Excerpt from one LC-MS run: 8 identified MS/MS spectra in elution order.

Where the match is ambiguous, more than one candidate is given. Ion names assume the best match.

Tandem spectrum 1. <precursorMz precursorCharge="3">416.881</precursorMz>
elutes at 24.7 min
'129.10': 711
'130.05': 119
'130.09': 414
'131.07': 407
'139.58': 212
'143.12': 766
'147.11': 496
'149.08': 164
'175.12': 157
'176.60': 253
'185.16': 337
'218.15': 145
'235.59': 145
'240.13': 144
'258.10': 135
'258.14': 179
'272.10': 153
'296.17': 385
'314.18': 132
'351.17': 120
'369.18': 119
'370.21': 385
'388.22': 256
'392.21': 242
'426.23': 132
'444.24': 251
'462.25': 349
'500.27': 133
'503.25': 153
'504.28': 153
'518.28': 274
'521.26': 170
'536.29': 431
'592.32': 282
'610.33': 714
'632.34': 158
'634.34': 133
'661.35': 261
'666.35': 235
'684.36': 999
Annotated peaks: 147.11 y1 +K | 218.15 y2 +A | 392.21 y4 +SS | 521.26 y5 +E | 634.34 y6 +L | 258.14 b2 +EK | 129.10 y1-H2O | 130.09 y1-NH3 | 503.25 y5-H2O | 240.13 b2-H2O | 369.18 b3-H2O
Matches:
1. EKEVELESSAK - almost certain
Calculated mass: 1247.6245 Da
From protein: Uncharacterized protein (AXG93_903s1110, A0A176VZB9)

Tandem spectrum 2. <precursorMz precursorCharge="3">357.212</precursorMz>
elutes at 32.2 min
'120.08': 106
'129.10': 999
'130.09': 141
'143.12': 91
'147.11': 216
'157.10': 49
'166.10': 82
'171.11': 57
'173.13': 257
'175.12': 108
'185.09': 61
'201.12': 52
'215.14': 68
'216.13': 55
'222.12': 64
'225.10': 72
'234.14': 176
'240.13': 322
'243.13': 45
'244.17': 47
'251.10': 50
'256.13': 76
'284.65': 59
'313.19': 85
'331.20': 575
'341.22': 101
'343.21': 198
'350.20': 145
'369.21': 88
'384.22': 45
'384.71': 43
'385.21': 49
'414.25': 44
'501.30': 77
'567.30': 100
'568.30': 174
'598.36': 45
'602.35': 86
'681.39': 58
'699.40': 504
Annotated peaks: 147.11 y1 +K | 234.14 y2 +S | 331.20 y3 +P | 166.10 y3++ | 501.30 y5 +GL | 602.35 y6 +T | 699.40 y7 +P | 350.20 y7++ | 414.25 y8++ +K | 243.13 b2 +IE | 129.10 y1-H2O | 130.09 y1-NH3 | 216.13 y2-H2O | 313.19 y3-H2O | 157.10 y3-H2O++ | 681.39 y7-H2O | 215.14 a2 | 143.12 int. GL-CO | 171.11 int. GL | 185.09 int. PS | 256.13 int. PTG | 369.21 int. PTGL | 384.22 int. KPTG
Matches:
1. IEKPTGLPSK - almost certain
Calculated mass: 1068.6179 Da

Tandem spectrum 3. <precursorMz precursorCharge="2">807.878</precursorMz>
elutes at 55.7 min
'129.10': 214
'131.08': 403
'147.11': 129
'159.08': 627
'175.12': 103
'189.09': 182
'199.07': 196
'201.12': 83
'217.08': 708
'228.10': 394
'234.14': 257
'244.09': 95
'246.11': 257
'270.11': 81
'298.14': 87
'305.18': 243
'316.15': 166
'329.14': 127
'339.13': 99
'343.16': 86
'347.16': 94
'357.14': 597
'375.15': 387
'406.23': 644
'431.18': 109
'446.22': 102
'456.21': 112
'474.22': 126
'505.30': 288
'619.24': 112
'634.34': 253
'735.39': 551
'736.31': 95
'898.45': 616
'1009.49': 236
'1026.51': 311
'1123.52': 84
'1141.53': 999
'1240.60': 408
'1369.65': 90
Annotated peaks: 147.11 y1 +K | 234.14 y2 +S | 305.18 y3 +A | 406.23 y4 +T | 505.30 y5 +V | 634.34 y6 +E | 735.39 y7 +T | 898.45 y8 +Y | 1026.51 y9 +Q | 1141.53 y10 +D | 1240.60 y11 +V | 1369.65 y12 +E | 159.08 b2 +SA | 246.11 b3 +S | 375.15 b4 +E | 474.22 b5 +V | 129.10 y1-H2O | 1009.49 y9-NH3 | 1123.52 y10-H2O | 228.10 b3-H2O | 357.14 b4-H2O | 456.21 b5-H2O | 131.08 a2 | 347.16 a4 | 446.22 a5 | 189.09 int. SE-CO | 199.07 int. SE-H2O | 201.12 int. VT | 217.08 int. SE | 244.09 int. DQ | 298.14 int. SEV-H2O | 316.15 int. SEV | 343.16 int. VDQ | 431.18 int. SEVD
Matches:
1. SASEVDQYTEVTASK - almost certain
Calculated mass: 1613.7421 Da
From protein: t-SNARE coiled-coil homology domain-containing protein (AXG93_3437s1120, A0A176W087)

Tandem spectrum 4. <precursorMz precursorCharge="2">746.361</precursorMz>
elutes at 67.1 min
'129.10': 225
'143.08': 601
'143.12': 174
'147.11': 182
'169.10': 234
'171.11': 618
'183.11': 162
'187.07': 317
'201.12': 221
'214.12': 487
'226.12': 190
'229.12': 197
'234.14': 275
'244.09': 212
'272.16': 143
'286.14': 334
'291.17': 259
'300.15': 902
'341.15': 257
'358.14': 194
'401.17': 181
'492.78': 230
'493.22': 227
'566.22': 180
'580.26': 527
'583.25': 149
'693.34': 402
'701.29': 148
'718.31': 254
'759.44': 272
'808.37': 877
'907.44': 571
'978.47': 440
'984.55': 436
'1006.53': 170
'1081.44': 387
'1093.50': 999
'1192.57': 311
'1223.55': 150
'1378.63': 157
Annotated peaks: 147.11 y1 +K | 234.14 y2 +S | 291.17 y3 +G | 493.22 y5 +SD | 580.26 y6 +S | 693.34 y7 +L | 808.37 y8 +D | 907.44 y9 +V | 978.47 y10 +A | 1093.50 y11 +D | 1192.57 y12 +V | 1378.63 y14 +GE | 171.11 b2 +LG | 300.15 b3 +E | 129.10 y1-H2O | 143.12 a2 | 272.16 a3 | 183.11 int. LS-H2O | 187.07 int. GE | 201.12 int. LS | 229.12 int. EV | 286.14 int. GEV | 401.17 int. GEVD
Matches:
1. LGEVDAVDLSSDGSK - almost certain
Calculated mass: 1490.7100 Da

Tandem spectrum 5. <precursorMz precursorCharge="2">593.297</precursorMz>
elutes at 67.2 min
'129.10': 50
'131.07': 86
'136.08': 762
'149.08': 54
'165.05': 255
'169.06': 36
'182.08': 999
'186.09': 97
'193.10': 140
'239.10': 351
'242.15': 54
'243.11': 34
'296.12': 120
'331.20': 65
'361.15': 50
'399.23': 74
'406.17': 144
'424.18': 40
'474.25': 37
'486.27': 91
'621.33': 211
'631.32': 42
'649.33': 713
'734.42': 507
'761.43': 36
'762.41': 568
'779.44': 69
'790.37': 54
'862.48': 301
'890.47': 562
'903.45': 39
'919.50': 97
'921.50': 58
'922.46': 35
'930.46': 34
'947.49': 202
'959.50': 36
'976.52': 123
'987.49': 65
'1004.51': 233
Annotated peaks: 182.08 y1 +Y | 239.10 y2 +G | 296.12 y3 +G | 424.18 y4 +Q | 399.23 b3 +RLE | 486.27 b4 +S | 649.33 b5 +Y | 762.41 b6 +I | 890.47 b7 +Q | 947.49 b8 +G | 474.25 b8++ | 1004.51 b9 +G | 406.17 y4-H2O | 631.32 b5-H2O | 930.46 b8-NH3 | 987.49 b9-NH3 | 621.33 a5 | 734.42 a6 | 862.48 a7 | 919.50 a8 | 976.52 a9 | 186.09 int. QG | 242.15 int. IQ | 243.11 int. QGG | 136.08 imm(Y)
Matches:
1. RLESYIQGGY - almost certain
Calculated mass: 1184.5826 Da
From protein: CBS domain-containing protein (AXG93_4751s1240, A0A176VE52)

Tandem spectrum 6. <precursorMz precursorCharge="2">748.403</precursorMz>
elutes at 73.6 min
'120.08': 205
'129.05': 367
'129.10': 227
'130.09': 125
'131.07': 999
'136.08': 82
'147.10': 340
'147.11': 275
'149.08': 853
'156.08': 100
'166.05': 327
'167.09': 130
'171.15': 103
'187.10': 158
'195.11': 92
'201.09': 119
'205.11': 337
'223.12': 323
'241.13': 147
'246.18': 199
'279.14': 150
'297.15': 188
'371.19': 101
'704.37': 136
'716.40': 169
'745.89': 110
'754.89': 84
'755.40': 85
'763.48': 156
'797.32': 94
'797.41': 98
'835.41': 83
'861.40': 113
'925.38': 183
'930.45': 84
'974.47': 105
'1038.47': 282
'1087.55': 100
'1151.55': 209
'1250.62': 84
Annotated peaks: 147.11 y1 +K | 246.18 y2 +V | 797.32 b7 | 925.38 b9 +GA | 1038.47 b10 +L | 1151.55 b11 +L | 1250.62 b12 +V | 129.10 y1-H2O | 130.09 y1-NH3 | 974.47 b10-CH4SO | 1087.55 b11-CH4SO | 716.40 p-CH4SO++
Matches:
1. [Gln->pyro-Glu]-QM[Oxidation]TSHNVGALLVVK - highly likely
Calculated mass: 1494.7864 Da
From protein: CBS domain-containing protein (AXG93_4751s1240, A0A176VE52)

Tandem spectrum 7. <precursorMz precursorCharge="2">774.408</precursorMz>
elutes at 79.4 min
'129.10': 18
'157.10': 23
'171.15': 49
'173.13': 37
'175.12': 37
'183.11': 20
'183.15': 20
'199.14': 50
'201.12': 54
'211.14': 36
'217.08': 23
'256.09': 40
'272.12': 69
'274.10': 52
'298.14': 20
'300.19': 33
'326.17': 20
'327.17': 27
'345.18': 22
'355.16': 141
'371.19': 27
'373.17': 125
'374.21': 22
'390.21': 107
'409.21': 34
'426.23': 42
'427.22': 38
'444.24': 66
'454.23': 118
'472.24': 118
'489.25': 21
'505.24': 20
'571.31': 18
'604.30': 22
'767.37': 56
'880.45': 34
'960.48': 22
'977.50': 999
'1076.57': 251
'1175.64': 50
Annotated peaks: 175.12 y1 +R | 390.21 y3 +QS | 505.24 y4 +D | 604.30 y5 +V | 767.37 y6 +Y | 880.45 y7 +L | 977.50 y8 +P | 489.25 y8++ | 1076.57 y9 +V | 1175.64 y10 +V | 157.10 b2 +VG | 272.12 b3 +D | 373.17 b4 +T | 472.24 b5 +V | 571.31 b6 +V | 960.48 y8-NH3 | 355.16 b4-H2O | 454.23 b5-H2O | 129.10 a2 | 345.18 a4 | 444.24 a5 | 171.15 int. VV-CO | 173.13 int. TV-CO | 183.11 int. TV-H2O | 183.15 int. PL-CO | 199.14 int. VV | 201.12 int. TV | 211.14 int. PL | 217.08 int. DT | 256.09 int. GDT-H2O | 274.10 int. GDT | 300.19 int. TVV | 374.21 int. PLY
Matches:
1. VGDTVVPLYVDQSR - almost certain
Calculated mass: 1546.7991 Da
From protein: ABC transporter domain-containing protein (AXG93_531s1170, A0A176VP08)

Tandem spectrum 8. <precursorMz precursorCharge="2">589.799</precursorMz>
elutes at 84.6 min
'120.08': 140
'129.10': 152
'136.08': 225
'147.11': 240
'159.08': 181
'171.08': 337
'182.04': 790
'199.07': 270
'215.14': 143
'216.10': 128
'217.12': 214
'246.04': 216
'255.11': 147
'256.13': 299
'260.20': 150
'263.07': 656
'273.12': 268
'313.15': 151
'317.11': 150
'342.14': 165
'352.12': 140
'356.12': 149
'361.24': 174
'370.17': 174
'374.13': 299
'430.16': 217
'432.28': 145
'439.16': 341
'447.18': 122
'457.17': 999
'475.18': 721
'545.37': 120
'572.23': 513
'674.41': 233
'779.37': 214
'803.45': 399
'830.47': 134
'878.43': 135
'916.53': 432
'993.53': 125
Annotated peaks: 147.11 y1 +K | 260.20 y2 +L | 361.24 y3 +T | 432.28 y4 +A | 545.37 y5 +L | 674.41 y6 +E | 803.45 y7 +E | 916.53 y8 +L | 263.07 b2 +DM[Oxidation] | 129.10 y1-H2O | 199.07 b2-CH4SO
Matches:
1. DM[Oxidation]LEELATLK - almost certain
Calculated mass: 1177.5900 Da
From protein: Kinesin-like calmodulin-binding protein (AXG93_4225s1170, A0A176WSK4)

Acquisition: The sample was obtained from Marchantia polymorpha. Proteins were cut into peptides with trypsin. Measured on Orbitrap Exploris 480 (HCD).